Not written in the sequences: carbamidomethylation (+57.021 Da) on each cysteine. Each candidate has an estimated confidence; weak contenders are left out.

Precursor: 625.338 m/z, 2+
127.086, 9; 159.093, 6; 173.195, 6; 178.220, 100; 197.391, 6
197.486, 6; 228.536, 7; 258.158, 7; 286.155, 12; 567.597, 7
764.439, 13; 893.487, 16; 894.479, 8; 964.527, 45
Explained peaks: [(764.439, "y5"), (893.487, "y6"), (964.527, "y7"), (286.155, "b2"), (258.158, "a2"), (159.093, "Imm-W")]
Assignment: VWAEYALK[GG]R
Estimated probability: 0.90
Chemical formula: C58H88N16O15
Monoisotopic mass: 1248.6615 Da
Share of listed intensity explained: 40%
Bond coverage: 3 of 8
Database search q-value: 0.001
Protein: Pre-mRNA-processing-splicing factor 8 (PRPF8, Q6P2Q9)
Protein positions: 1385-1393
Organism: Homo sapiens
Precursor neutral mass: 1248.661 Da

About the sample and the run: Species of origin: Homo sapiens. Recorded for this sample: strain: HEK293T; material: cells; extract: K-ε-GG ubiquitin remnant peptide enrichment. Enzyme used for proteolysis: trypsin. Mass spectrometer: Orbitrap Fusion Lumos. Fragmentation method: HCD.